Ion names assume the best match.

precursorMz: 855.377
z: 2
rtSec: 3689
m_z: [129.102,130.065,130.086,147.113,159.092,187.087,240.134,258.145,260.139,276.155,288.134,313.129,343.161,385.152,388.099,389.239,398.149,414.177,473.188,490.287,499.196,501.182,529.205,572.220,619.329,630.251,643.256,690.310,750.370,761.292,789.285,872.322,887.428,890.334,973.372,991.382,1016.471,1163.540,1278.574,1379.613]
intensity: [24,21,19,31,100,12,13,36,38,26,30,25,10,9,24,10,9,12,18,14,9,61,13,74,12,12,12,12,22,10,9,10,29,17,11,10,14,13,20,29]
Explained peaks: [(147.113, "y1 +K"), (276.155, "y2 +E"), (389.239, "y3 +I"), (490.287, "y4 +T"), (619.329, "y5 +E"), (750.370, "y6 +M"), (887.428, "y7 +H"), (1016.471, "y8 +E"), (1163.540, "y9 +F"), (1278.574, "y10 +D"), (1379.613, "y11 +T"), (690.310, "y11++"), (129.102, "y1-H2O"), (130.086, "y1-NH3"), (258.145, "y2-H2O"), (313.129, "b2-H2O"), (414.177, "b3-H2O"), (529.205, "b4-H2O"), (260.139, "int. WT-CO"), (288.134, "int. WT"), (398.149, "int. EHM"), (499.196, "int. HMET"), (159.092, "W immonium")]
What it could be:
* (+43.01)-TWTDFEHMETIEK, 99%
Monoisotopic mass: 1708.7403 Da
Matched intensity: 62%
Bond coverage: 11 of 12
Organism: Homo sapiens
Residues the ladder does not order: T1-W2

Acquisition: Species of origin: Homo sapiens. Conditions of this sample: clinical group: histologically normal; time: adult; material: CD4+ T cells; extract: basic reversed-phase peptide fractionation; method: basic reversed-phase fractionation, LTQ Orbitrap Elite; fraction: 16. The digesting enzyme was trypsin. Fragmentation mode: HCD.